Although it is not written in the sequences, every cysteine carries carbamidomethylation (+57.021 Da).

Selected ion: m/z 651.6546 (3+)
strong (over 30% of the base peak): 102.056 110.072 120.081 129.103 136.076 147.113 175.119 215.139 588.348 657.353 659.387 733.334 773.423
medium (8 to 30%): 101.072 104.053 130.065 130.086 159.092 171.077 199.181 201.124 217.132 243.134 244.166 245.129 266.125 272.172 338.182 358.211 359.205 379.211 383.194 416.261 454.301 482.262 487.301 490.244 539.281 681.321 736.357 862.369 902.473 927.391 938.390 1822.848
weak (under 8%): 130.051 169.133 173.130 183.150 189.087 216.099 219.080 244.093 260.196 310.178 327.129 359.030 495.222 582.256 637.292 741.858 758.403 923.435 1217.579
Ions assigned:
588.348  y5
215.139  a2
773.423  y7
659.387  y6
110.072  Imm-H
175.119  y1
102.056  Imm-E
733.334  y12-NH3^2
902.473  y8
159.092  Imm-W
487.301  y4
736.357  b6
101.072  Imm-Q
243.134  b2
416.261  y3
1822.848  y15-NH3
379.211  int(IHQ)
1217.579  y10
582.256  b9-NH3^2
741.858  y12^2
495.222  int(EDIH)
Candidate sequences:
* IEDIHQWEENATAQIR | 99%
Mods: none | Elemental formula: C84H129N25O29 | Calculated monoisotopic mass: 1951.9388 Da | Matched intensity: 41% | Backbone bonds with an ion: 10 of 15 | Order not shown by the fragments: I1-E2, D3-I4, H5-Q6, W7-E8, Q14-I15

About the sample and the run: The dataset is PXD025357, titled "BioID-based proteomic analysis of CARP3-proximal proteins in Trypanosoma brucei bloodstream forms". Source species: Trypanosoma brucei. Conditions of this sample: material: cells; time: bloodstream form. Proteins were digested with trypsin. Instrument of acquisition: Q Exactive. Fragments with a clear isotope pattern were recalculated as singly charged ions.